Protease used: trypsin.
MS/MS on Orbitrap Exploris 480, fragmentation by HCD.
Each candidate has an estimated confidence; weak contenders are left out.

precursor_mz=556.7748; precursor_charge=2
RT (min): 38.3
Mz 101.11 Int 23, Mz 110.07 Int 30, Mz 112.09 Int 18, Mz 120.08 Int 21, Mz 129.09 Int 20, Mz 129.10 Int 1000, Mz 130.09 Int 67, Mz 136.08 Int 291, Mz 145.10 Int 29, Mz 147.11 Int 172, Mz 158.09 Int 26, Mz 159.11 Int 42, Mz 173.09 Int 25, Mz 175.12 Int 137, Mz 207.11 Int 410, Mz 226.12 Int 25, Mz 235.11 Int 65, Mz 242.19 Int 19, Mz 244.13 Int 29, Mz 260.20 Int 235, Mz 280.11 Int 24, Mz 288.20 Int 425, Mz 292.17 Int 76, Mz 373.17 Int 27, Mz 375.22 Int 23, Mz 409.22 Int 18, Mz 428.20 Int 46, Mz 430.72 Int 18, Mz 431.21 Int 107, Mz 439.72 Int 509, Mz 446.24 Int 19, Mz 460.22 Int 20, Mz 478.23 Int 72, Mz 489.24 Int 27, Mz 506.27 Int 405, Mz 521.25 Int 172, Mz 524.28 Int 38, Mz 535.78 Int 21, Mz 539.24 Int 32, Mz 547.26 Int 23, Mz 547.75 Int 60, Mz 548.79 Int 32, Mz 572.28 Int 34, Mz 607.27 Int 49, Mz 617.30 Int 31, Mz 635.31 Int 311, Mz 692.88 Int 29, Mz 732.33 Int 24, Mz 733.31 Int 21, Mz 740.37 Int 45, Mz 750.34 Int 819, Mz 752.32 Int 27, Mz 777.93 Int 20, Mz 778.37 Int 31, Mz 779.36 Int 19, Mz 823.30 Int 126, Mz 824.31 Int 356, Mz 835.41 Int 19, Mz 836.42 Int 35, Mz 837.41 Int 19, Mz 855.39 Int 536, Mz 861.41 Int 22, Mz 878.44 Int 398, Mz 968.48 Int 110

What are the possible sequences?
1) AYKDEPSFR (99%)

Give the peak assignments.
175.12: y1
409.22: y3
506.27: y4
635.31: y5
750.34: y6
878.44: y7
439.72: y7++
521.25: y8++
235.11: b2
478.23: b4
607.27: b5
158.09: y1-NH3
489.24: y4-NH3
617.30: y5-H2O
732.33: y6-H2O
733.31: y6-NH3
861.41: y7-NH3
430.72: y7-H2O++
431.21: y7-NH3++
460.22: b4-H2O
207.11: a2
244.13: int(KD)
292.17: int(YK)
373.17: int(KDE)
101.11: immonium K
112.09: immonium R-NH3
120.08: immonium F
136.08: immonium Y

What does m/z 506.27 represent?
Ion: y4. m/z: 506.27. Corresponds to the last 4 residues (PSFR), charge 1+.

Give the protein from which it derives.
starch synthase (BT_4307, Q89ZR9, Bacteroides thetaiotaomicron), residues 116 to 124 (other genes whose proteins hold it: 10).

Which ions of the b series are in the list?
b2, b4 and b5.

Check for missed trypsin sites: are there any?
Missed sites: 1, after K3.